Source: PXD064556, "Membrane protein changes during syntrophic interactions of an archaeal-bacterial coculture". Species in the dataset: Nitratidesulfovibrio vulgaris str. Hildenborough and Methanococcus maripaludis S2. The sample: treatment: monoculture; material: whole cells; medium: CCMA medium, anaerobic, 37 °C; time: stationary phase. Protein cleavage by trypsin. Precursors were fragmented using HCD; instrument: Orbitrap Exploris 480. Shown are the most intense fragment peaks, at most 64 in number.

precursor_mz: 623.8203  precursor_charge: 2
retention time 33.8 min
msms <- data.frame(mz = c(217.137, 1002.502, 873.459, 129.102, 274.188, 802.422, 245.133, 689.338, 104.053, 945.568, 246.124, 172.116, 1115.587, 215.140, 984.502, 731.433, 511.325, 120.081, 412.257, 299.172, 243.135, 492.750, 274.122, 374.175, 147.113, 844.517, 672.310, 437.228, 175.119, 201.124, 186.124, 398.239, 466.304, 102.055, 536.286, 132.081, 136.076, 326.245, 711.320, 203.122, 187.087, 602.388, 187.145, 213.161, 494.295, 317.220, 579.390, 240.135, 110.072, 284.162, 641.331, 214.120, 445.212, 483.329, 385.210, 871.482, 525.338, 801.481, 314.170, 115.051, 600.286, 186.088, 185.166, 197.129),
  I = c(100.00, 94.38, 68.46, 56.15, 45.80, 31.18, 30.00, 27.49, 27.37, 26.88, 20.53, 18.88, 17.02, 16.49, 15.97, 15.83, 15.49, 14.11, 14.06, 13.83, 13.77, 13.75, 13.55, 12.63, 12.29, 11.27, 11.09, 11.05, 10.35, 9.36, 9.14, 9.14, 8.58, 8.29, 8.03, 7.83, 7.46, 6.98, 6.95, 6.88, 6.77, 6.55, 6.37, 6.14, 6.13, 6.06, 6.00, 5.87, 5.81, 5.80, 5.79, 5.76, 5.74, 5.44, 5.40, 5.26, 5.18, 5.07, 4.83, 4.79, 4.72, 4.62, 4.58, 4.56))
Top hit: MLEALH(ox)FDVR 90%
Mods: oxidation on H6
Calculated monoisotopic mass: 1245.6176 Da
Mass error: +6.8 ppm
Intensity explained: 57%
Backbone bonds with an ion: 8 of 9
Protein match: Methenyltetrahydromethanopterin cyclohydrolase (mch, Q6LY02)
Protein positions: 194-203
Organism: Methanococcus maripaludis
Measured neutral mass: 1245.626 Da
Order taken from the database: F7-D8
Fragment ions:
m/z 102.055: imm E
m/z 104.053: imm M
m/z 110.072: imm H
m/z 120.081: imm F
m/z 175.119: y1
m/z 215.140: int(LE-28)
m/z 217.137: a2
m/z 243.135: int(LE)
m/z 245.133: b2
m/z 274.188: y2
m/z 314.170: int(LEA)
m/z 374.175: b3
m/z 445.212: b4
m/z 492.750: y8-18(2+)
m/z 536.286: y4
m/z 672.310: y5-17
m/z 689.338: y5
m/z 802.422: y6
m/z 873.459: y7
m/z 1002.502: y8
m/z 1115.587: y9